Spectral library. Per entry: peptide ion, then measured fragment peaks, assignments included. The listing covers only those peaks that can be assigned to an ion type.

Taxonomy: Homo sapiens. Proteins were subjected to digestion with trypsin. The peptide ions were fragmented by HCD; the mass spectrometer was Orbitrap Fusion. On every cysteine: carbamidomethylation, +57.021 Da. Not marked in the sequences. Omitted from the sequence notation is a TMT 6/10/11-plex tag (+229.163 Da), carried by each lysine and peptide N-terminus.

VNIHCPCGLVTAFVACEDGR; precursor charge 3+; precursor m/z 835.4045
	mz:1651.76, height:22, assignment:y15
	mz:1554.69, height:7, assignment:y14
	mz:1394.67, height:21, assignment:y13
	mz:1337.65, height:9, assignment:y12
	mz:1224.57, height:37, assignment:y11
	mz:1125.50, height:80, assignment:y10
	mz:1024.45, height:38, assignment:y9
	mz:953.41, height:33, assignment:y8
	mz:853.46, height:50, assignment:b5
	mz:825.46, height:24, assignment:a5
	mz:806.35, height:26, assignment:y7
	mz:732.38, height:15, assignment:b11-H2O^2+ isotope
	mz:731.88, height:15, assignment:b11-H2O^2+
	mz:707.27, height:28, assignment:y6
	mz:693.42, height:83, assignment:b4
	mz:665.43, height:26, assignment:a4
	mz:636.24, height:9, assignment:y5
	mz:619.21, height:5, assignment:y5-NH3
	mz:584.28, height:48, assignment:b8^2+
	mz:556.36, height:100, assignment:b3
	mz:555.77, height:20, assignment:b7^2+
	mz:528.37, height:51, assignment:a3
	mz:527.26, height:9, assignment:internal PCGLV
	mz:475.14, height:9, assignment:internal CPCG
	mz:443.28, height:58, assignment:b2
	mz:427.23, height:68, assignment:b5^2+
	mz:418.72, height:6, assignment:b5-NH3^2+
	mz:418.12, height:7, assignment:internal CPC
	mz:415.29, height:6, assignment:a2
	mz:347.22, height:25, assignment:b4^2+
	mz:347.17, height:14, assignment:y3
	mz:331.14, height:11, assignment:internal CGL
	mz:329.24, height:14, assignment:b1
	mz:320.16, height:7, assignment:internal TAF
	mz:318.18, height:5, assignment:internal AFV
	mz:315.11, height:44, assignment:internal PCG
	mz:301.24, height:7, assignment:a1
	mz:298.10, height:5, assignment:internal HC
	mz:258.09, height:27, assignment:internal CP
	mz:232.14, height:87, assignment:y2
	mz:230.17, height:65, assignment:tag ion
	mz:230.09, height:20, assignment:y4-NH3^2+
	mz:218.06, height:6, assignment:internal CG
	mz:215.11, height:5, assignment:y2-NH3
	mz:175.12, height:18, assignment:y1
	mz:173.09, height:7, assignment:internal TA
	mz:158.09, height:10, assignment:y1-NH3
	mz:133.04, height:45, assignment:imm. C(cam)
	mz:120.08, height:28, assignment:imm. F
Reliability: confident, 99%

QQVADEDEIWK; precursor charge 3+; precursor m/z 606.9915
	mz:1144.53, height:27, assignment:b8
	mz:1116.54, height:7, assignment:a8
	mz:1015.48, height:32, assignment:b7
	mz:900.46, height:8, assignment:b6
	mz:771.42, height:32, assignment:b5
	mz:675.44, height:14, assignment:y3
	mz:656.39, height:24, assignment:b4
	mz:585.36, height:30, assignment:b3
	mz:562.35, height:100, assignment:y2
	mz:557.36, height:11, assignment:a3
	mz:486.29, height:44, assignment:b2
	mz:458.29, height:4, assignment:a2
	mz:431.14, height:3, assignment:internal ADED
	mz:376.27, height:63, assignment:y1
	mz:360.10, height:7, assignment:internal DED
	mz:358.23, height:14, assignment:b1
	mz:330.23, height:3, assignment:a1
	mz:281.68, height:4, assignment:y2^2+
	mz:273.17, height:14, assignment:y2-NH3^2+
	mz:245.07, height:20, assignment:internal DE
	mz:230.17, height:46, assignment:tag ion
	mz:227.07, height:6, assignment:internal DE-H2O
	mz:217.08, height:8, assignment:internal DE-CO
	mz:187.07, height:6, assignment:internal AD
	mz:159.09, height:32, assignment:imm. W
Reliability: confident, 99%

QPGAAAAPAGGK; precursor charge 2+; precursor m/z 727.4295
	mz:1096.63, height:58, assignment:y11
	mz:999.58, height:7, assignment:y10
	mz:964.54, height:2, assignment:b9
	mz:936.55, height:1, assignment:a9
	mz:871.52, height:13, assignment:y8
	mz:800.48, height:15, assignment:y7
	mz:796.45, height:17, assignment:b7
	mz:768.46, height:2, assignment:a7
	mz:729.44, height:28, assignment:y6
	mz:725.41, height:16, assignment:b6
	mz:718.92, height:5, assignment:p-NH3^2+
	mz:697.42, height:2, assignment:a6
	mz:658.41, height:100, assignment:y5
	mz:654.37, height:14, assignment:b5
	mz:626.38, height:3, assignment:a5
	mz:583.34, height:12, assignment:b4
	mz:561.35, height:6, assignment:y4
	mz:548.82, height:2, assignment:y11^2+
	mz:512.30, height:5, assignment:b3
	mz:500.29, height:2, assignment:y10^2+
	mz:490.32, height:18, assignment:y3
	mz:484.31, height:1, assignment:a3
	mz:455.28, height:2, assignment:b2
	mz:439.23, height:12, assignment:internal PGAAAA
	mz:433.30, height:7, assignment:y2
	mz:376.28, height:8, assignment:y1
	mz:368.19, height:16, assignment:internal PGAAA
	mz:358.23, height:97, assignment:b1
	mz:330.23, height:56, assignment:a1
	mz:297.16, height:12, assignment:internal PGAA
	mz:271.14, height:1, assignment:internal GAAA
	mz:230.17, height:87, assignment:tag ion
	mz:226.12, height:11, assignment:internal PGA
	mz:214.12, height:2, assignment:internal AAA
	mz:169.10, height:1, assignment:internal AP
	mz:155.08, height:2, assignment:internal PG
Reliability: confident, 99%

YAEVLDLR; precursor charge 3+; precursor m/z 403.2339
	mz:692.38, height:6, assignment:b4
	mz:664.38, height:3, assignment:a4
	mz:615.38, height:2, assignment:y5
	mz:593.31, height:46, assignment:b3
	mz:565.32, height:16, assignment:a3
	mz:516.31, height:11, assignment:y4
	mz:464.27, height:28, assignment:b2
	mz:436.28, height:8, assignment:a2
	mz:393.23, height:19, assignment:b1
	mz:386.20, height:4, assignment:y3-NH3
	mz:365.24, height:7, assignment:a1
	mz:288.20, height:100, assignment:y2
	mz:271.18, height:8, assignment:y2-NH3
	mz:230.17, height:17, assignment:tag ion
	mz:229.12, height:7, assignment:internal EV
	mz:201.12, height:17, assignment:internal EV-CO
	mz:175.12, height:35, assignment:y1
	mz:158.09, height:9, assignment:y1-NH3
	mz:157.11, height:1, assignment:y1-H2O
	mz:136.08, height:4, assignment:imm. Y
Reliability: confident, 99%

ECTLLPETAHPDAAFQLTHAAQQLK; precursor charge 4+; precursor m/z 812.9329
	mz:1381.69, height:10, assignment:b10
	mz:1244.63, height:22, assignment:b9
	mz:1238.74, height:6, assignment:y9
	mz:1226.63, height:6, assignment:b9-H2O
	mz:1173.60, height:12, assignment:b8
	mz:1155.59, height:3, assignment:b8-H2O
	mz:1125.66, height:13, assignment:y8
	mz:1104.06, height:9, assignment:b18-H2O^2+
	mz:1072.55, height:10, assignment:b7
	mz:1062.54, height:6, assignment:b17^2+
	mz:1024.61, height:15, assignment:y7
	mz:1005.99, height:18, assignment:b16^2+
	mz:941.96, height:14, assignment:b15^2+
	mz:934.51, height:16, assignment:y15^2+
	mz:926.00, height:4, assignment:y15-NH3^2+
	mz:887.55, height:33, assignment:y6
	mz:870.52, height:3, assignment:y6-NH3
	mz:868.43, height:18, assignment:b14^2+
	mz:846.46, height:100, assignment:b5
	mz:832.91, height:8, assignment:b13^2+
	mz:828.47, height:5, assignment:y13^2+
	mz:818.47, height:6, assignment:a5
	mz:816.51, height:41, assignment:y5
	mz:799.49, height:3, assignment:y5-NH3
	mz:797.39, height:9, assignment:b12^2+
	mz:757.44, height:4, assignment:y11^2+
	mz:745.48, height:20, assignment:y4
	mz:733.37, height:51, assignment:b4
	mz:728.45, height:8, assignment:y4-NH3
	mz:727.46, height:3, assignment:y4-H2O
	mz:715.37, height:4, assignment:b4-H2O
	mz:705.38, height:7, assignment:a4
	mz:691.35, height:8, assignment:b10^2+
	mz:675.39, height:3, assignment:y10-NH3^2+
	mz:630.29, height:7, assignment:internal PDAAFQ
	mz:620.29, height:19, assignment:b3
	mz:617.42, height:21, assignment:y3
	mz:602.28, height:2, assignment:b3-H2O
	mz:600.39, height:5, assignment:y3-NH3
	mz:592.29, height:3, assignment:a3
	mz:536.25, height:6, assignment:internal PETAH
	mz:512.81, height:7, assignment:y7^2+
	mz:502.23, height:6, assignment:internal PDAAF
	mz:491.24, height:2, assignment:a2
	mz:489.36, height:24, assignment:y2
	mz:376.28, height:34, assignment:y1
	mz:359.21, height:5, assignment:b1
	mz:355.16, height:11, assignment:internal PDAA
	mz:328.15, height:10, assignment:internal PET
	mz:310.14, height:19, assignment:internal PET-H2O
	mz:284.12, height:13, assignment:internal PDA
	mz:276.13, height:5, assignment:internal FQ
	mz:239.11, height:5, assignment:internal TH
	mz:235.12, height:4, assignment:internal HP
	mz:230.17, height:18, assignment:tag ion
	mz:227.10, height:11, assignment:internal PE
	mz:213.09, height:6, assignment:internal PD
	mz:211.12, height:4, assignment:internal TH-CO
	mz:209.10, height:14, assignment:internal AH
	mz:199.11, height:3, assignment:internal PE-CO
	mz:181.11, height:8, assignment:internal AH-CO
	mz:120.08, height:11, assignment:imm. F
Reliability: confident, 99%